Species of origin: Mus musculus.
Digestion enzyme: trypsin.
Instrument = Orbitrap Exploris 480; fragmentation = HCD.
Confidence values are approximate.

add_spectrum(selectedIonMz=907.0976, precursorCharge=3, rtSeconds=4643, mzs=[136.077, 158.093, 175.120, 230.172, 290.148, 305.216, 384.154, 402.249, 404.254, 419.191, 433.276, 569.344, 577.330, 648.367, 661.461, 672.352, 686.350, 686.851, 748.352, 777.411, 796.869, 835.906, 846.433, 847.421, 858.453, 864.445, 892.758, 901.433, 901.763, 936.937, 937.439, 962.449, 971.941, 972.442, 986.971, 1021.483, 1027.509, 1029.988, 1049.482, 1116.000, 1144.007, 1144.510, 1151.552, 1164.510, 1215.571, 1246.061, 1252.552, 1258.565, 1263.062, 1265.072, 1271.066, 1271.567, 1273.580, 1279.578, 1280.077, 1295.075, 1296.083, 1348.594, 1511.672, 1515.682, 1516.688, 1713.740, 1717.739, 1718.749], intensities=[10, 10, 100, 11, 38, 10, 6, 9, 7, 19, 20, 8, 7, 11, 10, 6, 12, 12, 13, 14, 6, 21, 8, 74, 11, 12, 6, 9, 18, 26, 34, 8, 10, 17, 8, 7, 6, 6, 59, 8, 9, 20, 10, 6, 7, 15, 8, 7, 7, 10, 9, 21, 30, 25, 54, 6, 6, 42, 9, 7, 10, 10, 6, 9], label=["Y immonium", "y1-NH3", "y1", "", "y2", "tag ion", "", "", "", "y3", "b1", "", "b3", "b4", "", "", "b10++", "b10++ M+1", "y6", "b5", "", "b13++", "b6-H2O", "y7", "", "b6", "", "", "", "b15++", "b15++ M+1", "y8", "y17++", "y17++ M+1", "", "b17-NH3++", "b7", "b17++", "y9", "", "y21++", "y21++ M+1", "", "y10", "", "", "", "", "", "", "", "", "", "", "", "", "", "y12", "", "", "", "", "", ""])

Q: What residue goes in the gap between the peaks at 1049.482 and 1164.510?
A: Observed difference: 115.028. Matching residue: aspartate (D). Residue mass: 115.027.

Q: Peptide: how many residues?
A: It has 22 residues.

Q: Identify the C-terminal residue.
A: R, arginine.

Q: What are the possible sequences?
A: [TMTpro]-QGSAESYTSRPSDSDVSLEEDR
Confidence in the match: very high, 99%

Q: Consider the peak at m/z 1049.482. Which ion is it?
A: The peak at m/z 1049.482 belongs to y9, i.e. the last 9 residues (SDVSLEEDR), charge 1+.